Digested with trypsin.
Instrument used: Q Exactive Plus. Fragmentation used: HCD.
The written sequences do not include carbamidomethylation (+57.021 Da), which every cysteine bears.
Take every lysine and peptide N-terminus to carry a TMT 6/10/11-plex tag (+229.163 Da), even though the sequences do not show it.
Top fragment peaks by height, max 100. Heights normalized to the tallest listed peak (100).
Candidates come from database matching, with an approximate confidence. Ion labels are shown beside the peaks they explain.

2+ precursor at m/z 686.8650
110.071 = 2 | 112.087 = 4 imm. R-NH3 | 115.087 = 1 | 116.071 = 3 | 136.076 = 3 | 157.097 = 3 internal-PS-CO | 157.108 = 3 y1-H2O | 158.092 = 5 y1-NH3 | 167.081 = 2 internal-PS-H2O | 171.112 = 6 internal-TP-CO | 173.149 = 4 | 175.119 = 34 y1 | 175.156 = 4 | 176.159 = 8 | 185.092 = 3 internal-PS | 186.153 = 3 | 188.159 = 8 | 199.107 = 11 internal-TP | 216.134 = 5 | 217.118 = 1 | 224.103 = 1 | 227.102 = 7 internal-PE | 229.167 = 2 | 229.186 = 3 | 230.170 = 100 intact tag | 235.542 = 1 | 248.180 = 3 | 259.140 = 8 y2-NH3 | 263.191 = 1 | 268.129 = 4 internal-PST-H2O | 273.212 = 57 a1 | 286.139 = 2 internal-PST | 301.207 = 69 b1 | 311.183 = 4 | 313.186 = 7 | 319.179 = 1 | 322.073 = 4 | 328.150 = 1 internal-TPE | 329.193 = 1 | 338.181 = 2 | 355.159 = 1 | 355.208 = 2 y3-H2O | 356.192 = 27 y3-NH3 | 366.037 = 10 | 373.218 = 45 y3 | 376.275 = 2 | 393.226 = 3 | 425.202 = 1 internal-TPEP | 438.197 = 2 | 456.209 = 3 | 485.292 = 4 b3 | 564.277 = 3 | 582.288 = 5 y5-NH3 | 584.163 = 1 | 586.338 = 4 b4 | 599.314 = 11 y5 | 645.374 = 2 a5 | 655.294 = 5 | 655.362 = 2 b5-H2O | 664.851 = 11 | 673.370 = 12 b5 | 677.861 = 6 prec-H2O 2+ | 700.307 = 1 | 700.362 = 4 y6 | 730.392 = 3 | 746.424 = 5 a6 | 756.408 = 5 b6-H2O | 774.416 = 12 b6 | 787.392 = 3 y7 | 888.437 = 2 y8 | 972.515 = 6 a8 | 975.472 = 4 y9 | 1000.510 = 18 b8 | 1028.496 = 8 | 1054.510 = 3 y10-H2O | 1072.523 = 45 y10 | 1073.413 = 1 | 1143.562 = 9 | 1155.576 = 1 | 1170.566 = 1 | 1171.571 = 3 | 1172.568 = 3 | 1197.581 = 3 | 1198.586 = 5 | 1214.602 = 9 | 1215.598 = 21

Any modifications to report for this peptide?
Modifications to report: none.

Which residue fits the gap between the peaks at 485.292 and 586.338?
The two peaks differ by 101.046; this matches threonine (T), residue mass 101.048.

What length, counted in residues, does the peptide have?
Residue count: 11.

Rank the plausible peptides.
APSTSTPEPTR
Confidence in the match: 99%
Runners-up: none close

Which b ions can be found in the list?
b1, b3, b4, b5, b6 and b8.